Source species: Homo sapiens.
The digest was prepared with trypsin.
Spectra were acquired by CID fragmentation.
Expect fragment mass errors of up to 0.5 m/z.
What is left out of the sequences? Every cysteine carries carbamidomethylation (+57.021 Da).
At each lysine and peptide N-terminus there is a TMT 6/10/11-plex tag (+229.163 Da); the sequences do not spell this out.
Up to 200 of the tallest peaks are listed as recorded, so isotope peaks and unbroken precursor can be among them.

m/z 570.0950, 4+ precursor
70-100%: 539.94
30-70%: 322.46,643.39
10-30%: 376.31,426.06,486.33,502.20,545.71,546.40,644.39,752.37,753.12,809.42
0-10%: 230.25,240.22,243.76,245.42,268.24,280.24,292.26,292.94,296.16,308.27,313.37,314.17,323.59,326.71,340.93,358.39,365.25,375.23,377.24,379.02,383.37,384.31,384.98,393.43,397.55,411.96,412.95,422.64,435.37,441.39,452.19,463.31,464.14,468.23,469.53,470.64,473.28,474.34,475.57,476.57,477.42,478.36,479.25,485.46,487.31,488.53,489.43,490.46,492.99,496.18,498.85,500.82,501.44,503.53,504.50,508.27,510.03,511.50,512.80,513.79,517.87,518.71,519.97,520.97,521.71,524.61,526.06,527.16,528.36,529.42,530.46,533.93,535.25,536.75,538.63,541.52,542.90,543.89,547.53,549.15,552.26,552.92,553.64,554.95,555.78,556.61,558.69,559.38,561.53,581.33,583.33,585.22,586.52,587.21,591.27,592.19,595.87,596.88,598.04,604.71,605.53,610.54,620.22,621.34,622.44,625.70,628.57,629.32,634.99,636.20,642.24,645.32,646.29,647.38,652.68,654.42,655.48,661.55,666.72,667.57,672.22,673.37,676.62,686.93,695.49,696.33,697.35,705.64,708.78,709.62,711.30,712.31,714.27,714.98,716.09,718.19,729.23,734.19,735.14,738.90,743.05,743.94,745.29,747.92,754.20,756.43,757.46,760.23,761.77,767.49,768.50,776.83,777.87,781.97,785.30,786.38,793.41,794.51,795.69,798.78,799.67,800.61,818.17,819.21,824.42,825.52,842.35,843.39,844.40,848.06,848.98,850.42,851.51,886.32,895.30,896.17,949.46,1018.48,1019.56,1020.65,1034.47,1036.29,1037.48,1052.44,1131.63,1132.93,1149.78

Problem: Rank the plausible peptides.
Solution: QQPPLGPSSSLLSLPGLK [firm]

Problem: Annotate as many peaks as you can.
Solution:
y1	376.31
y2	489.43
y3	546.40
y4	643.39
y4^2+	322.46
y5^2+	379.02
y13^2+	743.05
b2	486.33
b5	793.41
b6	850.42
b6^2+	426.06
b11^2+	661.55
b12^2+	718.19
b11-H2O^2+	652.68
b13-H2O^2+	752.37
b14-H2O^2+ or b14-NH3^2+	809.42
y1 13C	377.24
b2 13C	487.31
y2 13C	490.46
y3 13C	547.53
y4 13C	644.39
b5 13C	794.51
b6 13C	851.51

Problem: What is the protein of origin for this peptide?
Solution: TBC1 domain family member 10B (TBC1D10B, Q4KMP7), residues 649 to 666.